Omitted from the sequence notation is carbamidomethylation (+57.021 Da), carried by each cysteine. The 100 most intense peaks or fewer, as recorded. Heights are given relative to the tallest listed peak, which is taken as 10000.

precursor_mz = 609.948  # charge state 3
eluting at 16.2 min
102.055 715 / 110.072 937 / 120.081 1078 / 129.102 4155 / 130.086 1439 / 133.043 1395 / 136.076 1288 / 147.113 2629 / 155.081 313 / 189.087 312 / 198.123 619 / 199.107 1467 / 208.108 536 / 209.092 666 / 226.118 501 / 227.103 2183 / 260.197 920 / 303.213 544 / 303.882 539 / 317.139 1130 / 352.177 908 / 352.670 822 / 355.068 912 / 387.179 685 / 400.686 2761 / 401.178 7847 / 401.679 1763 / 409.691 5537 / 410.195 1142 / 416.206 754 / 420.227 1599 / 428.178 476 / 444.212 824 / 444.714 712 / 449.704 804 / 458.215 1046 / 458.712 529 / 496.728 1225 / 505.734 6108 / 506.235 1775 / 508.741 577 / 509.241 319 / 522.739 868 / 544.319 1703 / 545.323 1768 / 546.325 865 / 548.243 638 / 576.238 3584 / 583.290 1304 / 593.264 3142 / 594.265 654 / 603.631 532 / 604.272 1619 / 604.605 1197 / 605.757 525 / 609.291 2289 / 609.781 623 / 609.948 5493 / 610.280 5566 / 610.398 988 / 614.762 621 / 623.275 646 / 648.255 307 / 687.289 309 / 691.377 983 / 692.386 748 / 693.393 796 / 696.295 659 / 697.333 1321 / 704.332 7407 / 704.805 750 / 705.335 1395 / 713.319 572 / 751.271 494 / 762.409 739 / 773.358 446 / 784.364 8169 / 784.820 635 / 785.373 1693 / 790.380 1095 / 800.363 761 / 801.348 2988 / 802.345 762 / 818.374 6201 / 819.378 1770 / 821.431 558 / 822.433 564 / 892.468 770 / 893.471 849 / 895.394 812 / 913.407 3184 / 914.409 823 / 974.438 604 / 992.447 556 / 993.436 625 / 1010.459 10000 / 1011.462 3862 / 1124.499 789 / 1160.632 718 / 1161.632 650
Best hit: CRVCKNPESNYCLK [confident, 99%]
Chemical formula: C74H122N24O24S3
Matched intensity: 79%
Cleavages seen: 12 of 13
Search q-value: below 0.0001
Source protein: All-trans-retinol dehydrogenase [NAD(+)] ADH1B (ADH1B, P00325)
Residues the ladder does not order: C1-R2
Annotated peaks: y1 at 147.113, y2 at 260.197, y3 at 420.227, y4 at 583.290, y5 at 697.333, y6 at 784.364, y7 at 913.407, y8 at 1010.459, y8++ at 505.734, y9 at 1124.499, b2 at 317.139, b3 at 416.206, b4 at 576.238, b5 at 704.332, b5++ at 352.670, b6 at 818.374, b6++ at 409.691, b7++ at 458.215, b8++ at 522.739, b10++ at 623.275, b11++ at 704.805, b12++ at 784.820, y1-H2O at 129.102, y1-NH3 at 130.086, y7-H2O at 895.394, y8-H2O at 992.447, y8-NH3 at 993.436, y8-H2O++ at 496.728, b6-H2O at 800.363, b6-NH3 at 801.348, b6-H2O++ at 400.686, b6-NH3++ at 401.178, b7-NH3++ at 449.704, b10-NH3++ at 614.762, b11-NH3++ at 696.295, a1 at 133.043, a4 at 548.243, a6 at 790.380, p-NH3+++ at 604.272, p+++ at 609.948, int PE-CO at 199.107, int PE-H2O at 209.092, int PE at 227.103, int NPES at 428.178, int PESNYC at 751.271, imm. E at 102.055, imm. Y at 136.076, b6-NH3++ 13C at 401.679, b6++ 13C at 410.195, y8++ 13C at 506.235, p-NH3+++ 13C at 604.605, p+++ 13C at 610.280, b5 13C at 705.335, y6 13C at 785.373, b6-NH3 13C at 802.345, b6 13C at 819.378, y7 13C at 914.409, y8 13C at 1011.462

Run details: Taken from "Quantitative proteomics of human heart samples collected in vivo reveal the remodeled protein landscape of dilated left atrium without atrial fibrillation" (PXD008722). The biological source of the sample is Homo sapiens. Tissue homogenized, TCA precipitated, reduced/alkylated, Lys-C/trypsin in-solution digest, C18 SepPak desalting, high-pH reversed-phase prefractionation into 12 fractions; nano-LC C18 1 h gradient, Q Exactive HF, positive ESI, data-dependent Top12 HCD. Proteolysis was carried out with trypsin. Precursor fragmentation: HCD.